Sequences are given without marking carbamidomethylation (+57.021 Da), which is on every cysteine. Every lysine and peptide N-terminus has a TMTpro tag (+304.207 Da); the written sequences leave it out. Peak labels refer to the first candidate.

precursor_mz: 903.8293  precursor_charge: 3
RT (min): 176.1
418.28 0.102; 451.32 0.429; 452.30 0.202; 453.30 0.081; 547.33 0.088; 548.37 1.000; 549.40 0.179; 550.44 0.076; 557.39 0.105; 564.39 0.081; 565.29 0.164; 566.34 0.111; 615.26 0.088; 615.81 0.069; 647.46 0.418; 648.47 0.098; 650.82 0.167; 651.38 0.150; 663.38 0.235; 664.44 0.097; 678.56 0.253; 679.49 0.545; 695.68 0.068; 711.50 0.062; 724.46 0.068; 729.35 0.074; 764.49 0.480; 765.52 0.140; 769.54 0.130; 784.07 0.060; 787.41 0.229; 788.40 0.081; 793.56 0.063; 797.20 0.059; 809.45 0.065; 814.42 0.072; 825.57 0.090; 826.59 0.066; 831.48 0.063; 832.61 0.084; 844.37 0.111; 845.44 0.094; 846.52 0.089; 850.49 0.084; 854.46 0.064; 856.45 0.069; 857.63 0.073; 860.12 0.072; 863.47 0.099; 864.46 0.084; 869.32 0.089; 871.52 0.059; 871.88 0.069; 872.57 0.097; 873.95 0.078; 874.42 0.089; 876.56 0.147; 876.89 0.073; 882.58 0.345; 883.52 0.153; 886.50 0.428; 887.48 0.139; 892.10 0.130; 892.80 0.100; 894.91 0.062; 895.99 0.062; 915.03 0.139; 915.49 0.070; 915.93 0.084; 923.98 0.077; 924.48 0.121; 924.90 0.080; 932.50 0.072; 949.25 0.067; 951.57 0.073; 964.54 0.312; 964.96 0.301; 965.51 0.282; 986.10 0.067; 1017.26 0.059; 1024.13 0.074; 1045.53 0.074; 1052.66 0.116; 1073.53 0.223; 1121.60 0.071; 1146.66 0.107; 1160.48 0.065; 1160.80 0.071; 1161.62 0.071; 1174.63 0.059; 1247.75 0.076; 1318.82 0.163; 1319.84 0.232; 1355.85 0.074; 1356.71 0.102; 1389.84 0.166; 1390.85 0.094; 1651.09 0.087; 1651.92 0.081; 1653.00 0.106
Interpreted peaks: 451.32 is y1 | 548.37 is y2 | 663.38 is y3 | 764.49 is y4 | 863.47 is y5 | 964.54 is y6 | 1073.53 is y17^2 | 418.28 is b1 | 565.29 is b2 | 678.56 is b3 | 825.57 is b4 | 1247.75 is b8 | 1318.82 is b9 | 1389.84 is b10 | 924.48 is b14^2 | 1024.13 is b16^2 | 1174.63 is y8-H2O | 547.33 is b2-H2O | 915.03 is b14-H2O^2 | 1146.66 is b7 or y18^2 | 549.40 is y2 isotope | 664.44 is y3 isotope | 765.52 is y4 isotope | 1390.85 is b10 isotope
Peptide call: LFLFSYATAAQNNTVTDPK
ID confidence: 99%
Mods: only the fixed ones
Calculated monoisotopic mass: 2708.4671 Da
Error: -0.4 ppm
Explained intensity: 36%
Bonds covered: 13 of 18
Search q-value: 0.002
From protein: Myotubularin-related protein 12 (MTMR12, Q9C0I1)
Protein positions: 181-199
Organism: Homo sapiens

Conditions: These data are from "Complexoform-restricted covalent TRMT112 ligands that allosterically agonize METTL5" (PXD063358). Sample: Homo sapiens. The protein sample was treated with trypsin for digestion. Precursor fragmentation: CID. Fragment tolerance: 0.5 m/z.